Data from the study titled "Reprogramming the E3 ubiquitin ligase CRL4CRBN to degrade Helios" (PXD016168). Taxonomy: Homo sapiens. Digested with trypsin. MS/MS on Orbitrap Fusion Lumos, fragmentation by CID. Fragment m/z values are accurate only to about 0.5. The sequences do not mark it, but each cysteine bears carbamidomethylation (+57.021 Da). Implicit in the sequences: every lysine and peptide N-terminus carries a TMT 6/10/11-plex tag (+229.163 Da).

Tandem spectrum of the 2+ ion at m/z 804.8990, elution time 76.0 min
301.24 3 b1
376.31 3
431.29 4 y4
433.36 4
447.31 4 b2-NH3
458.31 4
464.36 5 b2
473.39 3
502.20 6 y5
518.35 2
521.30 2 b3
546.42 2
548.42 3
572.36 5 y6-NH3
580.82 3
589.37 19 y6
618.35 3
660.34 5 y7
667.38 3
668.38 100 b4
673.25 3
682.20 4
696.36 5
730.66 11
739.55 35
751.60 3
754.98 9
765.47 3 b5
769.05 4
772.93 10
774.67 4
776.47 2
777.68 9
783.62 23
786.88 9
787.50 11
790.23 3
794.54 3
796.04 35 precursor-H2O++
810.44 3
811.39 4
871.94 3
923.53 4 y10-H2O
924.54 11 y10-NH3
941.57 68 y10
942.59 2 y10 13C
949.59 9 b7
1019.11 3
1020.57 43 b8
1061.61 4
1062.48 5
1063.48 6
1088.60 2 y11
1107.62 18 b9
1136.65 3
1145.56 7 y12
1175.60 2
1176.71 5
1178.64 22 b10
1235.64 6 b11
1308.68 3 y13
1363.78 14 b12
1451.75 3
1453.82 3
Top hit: AYGM[Oxidation]PPSASAGQNL
ID confidence: firm
Competing matches: none found
Formula: C66[13C]4H110N17[15N]O23S; Monoisotopic mass: 1607.7816 Da; Bonds covered: 11 of 13; From protein: Adenosine deaminase (ADA, P00813); Location: 350-363; Protein's organism: Homo sapiens; Stretches of unproven order: P6-S7, N13-L14